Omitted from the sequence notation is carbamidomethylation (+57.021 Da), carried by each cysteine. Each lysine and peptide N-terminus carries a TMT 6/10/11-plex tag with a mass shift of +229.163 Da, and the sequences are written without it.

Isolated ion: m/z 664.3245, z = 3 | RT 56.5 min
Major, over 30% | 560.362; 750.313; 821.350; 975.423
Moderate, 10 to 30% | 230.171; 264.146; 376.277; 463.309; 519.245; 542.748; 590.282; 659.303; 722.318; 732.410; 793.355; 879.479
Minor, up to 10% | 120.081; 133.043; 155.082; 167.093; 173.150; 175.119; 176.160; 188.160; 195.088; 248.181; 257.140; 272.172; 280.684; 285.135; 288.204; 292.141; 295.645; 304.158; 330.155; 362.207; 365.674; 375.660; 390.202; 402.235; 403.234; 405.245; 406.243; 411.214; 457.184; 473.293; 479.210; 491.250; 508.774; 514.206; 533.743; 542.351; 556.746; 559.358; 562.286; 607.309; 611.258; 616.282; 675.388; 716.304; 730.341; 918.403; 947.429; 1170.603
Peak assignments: 560.362 = y3 | 750.313 = b4 | 821.350 = b5 | 975.423 = b7 | 230.171 = intact tag | 376.277 = y1 | 590.282 = b3 | 722.318 = a4 | 519.245 = b2 | 793.355 = a5 | 732.410 = y5 | 879.479 = y6 | 463.309 = y2 | 390.202 = b1 | 167.093 = internal-GH-CO | 556.746 = b8(2+) | 457.184 = internal-HFGD | 257.140 = internal-HF-CO | 611.258 = internal-PGHFGD | 133.043 = immonium C(cam) | 292.141 = internal-PGH | 285.135 = internal-HF | 491.250 = a2 | 947.429 = a7 | 120.081 = immonium F | 675.388 = y4 | 918.403 = b6 | 362.207 = a1 | 562.286 = a3 | 1170.603 = y9 | 716.304 = b11(2+) | 195.088 = internal-GH | 542.351 = y3-H2O | 155.082 = internal-PG | 508.774 = y7(2+) | 280.684 = y3(2+) | 272.172 = y3-NH3(2+)
Rank 1: CEACAPGHFGDPSK (0.99)
Mods: only the fixed ones
Elemental formula: C79[13C]8H133N21[15N]2O26S2
Backbone bonds with an ion: 13 of 13
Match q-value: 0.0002
Order not shown by the fragments: none

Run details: Source species: Mus musculus. The sample: material: spinal cord, Triton X-100 insoluble fraction; extract: 0.5% Triton X-100 insoluble fraction. The enzyme used for digestion was trypsin. Data acquired on Orbitrap Fusion Lumos.